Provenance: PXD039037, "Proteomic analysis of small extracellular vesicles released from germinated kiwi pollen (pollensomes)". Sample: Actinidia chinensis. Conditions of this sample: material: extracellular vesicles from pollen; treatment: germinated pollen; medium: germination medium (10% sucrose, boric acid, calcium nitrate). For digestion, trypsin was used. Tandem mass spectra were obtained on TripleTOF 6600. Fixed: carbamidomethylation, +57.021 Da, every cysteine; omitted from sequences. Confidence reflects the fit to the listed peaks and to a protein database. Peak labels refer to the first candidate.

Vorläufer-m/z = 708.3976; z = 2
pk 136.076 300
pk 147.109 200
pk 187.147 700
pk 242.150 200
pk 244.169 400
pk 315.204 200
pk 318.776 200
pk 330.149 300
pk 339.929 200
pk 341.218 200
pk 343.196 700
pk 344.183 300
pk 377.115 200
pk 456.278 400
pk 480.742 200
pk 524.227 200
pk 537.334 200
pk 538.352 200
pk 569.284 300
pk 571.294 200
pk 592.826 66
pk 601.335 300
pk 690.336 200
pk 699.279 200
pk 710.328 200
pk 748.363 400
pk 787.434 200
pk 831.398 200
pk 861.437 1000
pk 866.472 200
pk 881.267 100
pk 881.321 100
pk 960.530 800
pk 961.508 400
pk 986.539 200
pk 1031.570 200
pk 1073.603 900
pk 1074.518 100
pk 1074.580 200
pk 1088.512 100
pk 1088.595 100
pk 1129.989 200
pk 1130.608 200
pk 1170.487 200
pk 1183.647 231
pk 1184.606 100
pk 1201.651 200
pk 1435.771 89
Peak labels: 244.169 -> y2+, 748.363 -> y6+, 861.437 -> y7+, 960.530 -> y8+, 1073.603 -> y9+, 1201.651 -> y10+, 601.335 -> y10++, 343.196 -> b3+, 456.278 -> b4+, 1183.647 -> y10-H2O+, 592.826 -> y10-NH3++, 537.334 -> b5-H2O+, 187.147 -> a2+, 315.204 -> a3+, 242.150 -> internal LQ, 341.218 -> internal QLV
Top candidate: TLQLVLSECKPK
Estimated confidence: 99%
Modifications: only the fixed ones
Formula: C62H110N16O19S
Error: -3.3 ppm
Bonds covered: 6 of 11
Source protein: ERBB-3 BINDING PROTEIN 1 (CEY00_Acc08662, A0A2R6R8G6)
Taxon: Actinidia chinensis
Precursor neutral mass: 1414.781 Da
Residues whose order the peaks leave open: T1-L2, S7-K10, P11-K12